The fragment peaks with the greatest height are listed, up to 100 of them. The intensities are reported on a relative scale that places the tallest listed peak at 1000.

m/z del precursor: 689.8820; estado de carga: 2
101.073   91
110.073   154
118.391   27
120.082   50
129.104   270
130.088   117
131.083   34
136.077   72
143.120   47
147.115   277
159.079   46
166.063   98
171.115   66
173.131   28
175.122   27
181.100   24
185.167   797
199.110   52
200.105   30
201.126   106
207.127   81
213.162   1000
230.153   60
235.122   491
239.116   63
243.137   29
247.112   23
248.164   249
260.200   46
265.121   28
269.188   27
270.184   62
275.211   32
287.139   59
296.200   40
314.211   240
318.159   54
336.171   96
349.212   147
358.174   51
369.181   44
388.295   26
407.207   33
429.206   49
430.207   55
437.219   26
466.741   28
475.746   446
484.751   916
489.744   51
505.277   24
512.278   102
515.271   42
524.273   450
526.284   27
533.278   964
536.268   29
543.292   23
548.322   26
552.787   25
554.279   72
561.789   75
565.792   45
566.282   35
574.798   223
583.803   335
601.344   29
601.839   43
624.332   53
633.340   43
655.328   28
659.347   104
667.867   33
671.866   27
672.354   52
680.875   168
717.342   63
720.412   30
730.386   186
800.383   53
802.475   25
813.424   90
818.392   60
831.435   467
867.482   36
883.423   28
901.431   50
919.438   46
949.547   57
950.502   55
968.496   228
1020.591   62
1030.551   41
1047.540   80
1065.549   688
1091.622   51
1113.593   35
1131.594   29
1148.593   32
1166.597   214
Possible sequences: {"LVTPHTAFYTTK": "confident"}
PTMs: none; Monoisotopic mass: 1377.7293 Da; Precursor error: +14.6 ppm; Intensity explained: 84%; Cleavages seen: 11 of 11; Neutral mass: 1377.749 Da; Peptide ends: one end was not made by the enzyme; Stretches of unproven order: none
Interpreted peaks: 147.115 is y1 | 248.164 is y2 | 349.212 is y3 | 512.278 is y4 | 659.347 is y5 | 730.386 is y6 | 831.435 is y7 | 968.496 is y8 | 484.751 is y8²⁺ | 1065.549 is y9 | 533.278 is y9²⁺ | 1166.597 is y10 | 583.803 is y10²⁺ | 633.340 is y11²⁺ | 213.162 is b2 | 314.211 is b3 | 548.322 is b5 | 720.412 is b7 | 867.482 is b8 | 1030.551 is b9 | 1131.594 is b10 | 129.104 is y1-H2O | 130.088 is y1-NH3 | 230.153 is y2-H2O | 813.424 is y7-H2O | 475.746 is y8-H2O²⁺ | 1047.540 is y9-H2O | 524.273 is y9-H2O²⁺ | 1148.593 is y10-H2O | 574.798 is y10-H2O²⁺ | 624.332 is y11-H2O²⁺ | 296.200 is b3-H2O | 1113.593 is b10-H2O | 185.167 is a2 | 680.875 is precursor-H2O²⁺ | 171.115 is internal TP-CO | 173.131 is internal VT-CO | 181.100 is internal TP-H2O | 199.110 is internal TP | 201.126 is internal VT | 207.127 is internal PH-CO | 235.122 is internal PH | 239.116 is internal HT | 247.112 is internal YT-H2O | 265.121 is internal YT | 318.159 is internal TPH-H2O | 336.171 is internal TPH | 407.207 is internal PHTA | 437.219 is internal TPHT | 554.279 is internal PHTAF | 717.342 is internal PHTAFY | 110.073 is immonium H | 120.082 is immonium F | 136.077 is immonium Y

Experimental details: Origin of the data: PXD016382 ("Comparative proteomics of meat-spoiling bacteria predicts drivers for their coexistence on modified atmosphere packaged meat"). Experimental condition: material: bacterial cells; medium: meat simulation medium; time: exponential growth phase. The protease used was trypsin. The measurements used Q Exactive HF-X as the mass spectrometer and HCD for fragmentation.